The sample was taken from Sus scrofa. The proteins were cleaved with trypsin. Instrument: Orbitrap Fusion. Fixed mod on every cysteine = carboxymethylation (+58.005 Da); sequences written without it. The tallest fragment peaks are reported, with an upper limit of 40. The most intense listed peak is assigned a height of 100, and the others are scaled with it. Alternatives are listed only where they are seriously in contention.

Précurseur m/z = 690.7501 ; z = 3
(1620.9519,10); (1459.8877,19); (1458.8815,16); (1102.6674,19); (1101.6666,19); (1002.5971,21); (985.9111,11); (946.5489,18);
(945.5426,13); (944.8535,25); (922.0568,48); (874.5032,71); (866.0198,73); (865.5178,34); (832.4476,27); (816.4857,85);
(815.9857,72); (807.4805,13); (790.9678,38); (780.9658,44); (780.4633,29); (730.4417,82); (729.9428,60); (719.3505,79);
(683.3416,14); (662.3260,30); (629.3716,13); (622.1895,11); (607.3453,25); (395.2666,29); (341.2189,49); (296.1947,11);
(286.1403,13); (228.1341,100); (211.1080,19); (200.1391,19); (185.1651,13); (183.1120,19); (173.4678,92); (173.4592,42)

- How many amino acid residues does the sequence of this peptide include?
  Peptide length = 19 residues.

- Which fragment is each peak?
  607.3453 y5+
874.5032 y8+
1002.5971 y9+
1101.6666 y10+
1458.8815 y13+
729.9428 y13++
780.4633 y14++
815.9857 y15++
865.5178 y16++
922.0568 y17++
228.1341 b2+
341.2189 b3+
211.1080 b2-NH3+
200.1391 a2+
730.4417 y13++ M+1
780.9658 y14++ M+1
816.4857 y15++ M+1
1102.6674 y10+ M+1
1459.8877 y13+ M+1

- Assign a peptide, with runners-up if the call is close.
  LNLVATPLFVKPGIPYSIK
ID confidence: very strong

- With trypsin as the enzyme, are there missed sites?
  Missed cleavages: none.

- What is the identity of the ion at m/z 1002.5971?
  m/z 1002.5971 is y9+: the last 9 residues (KPGIPYSIK), charge 1+.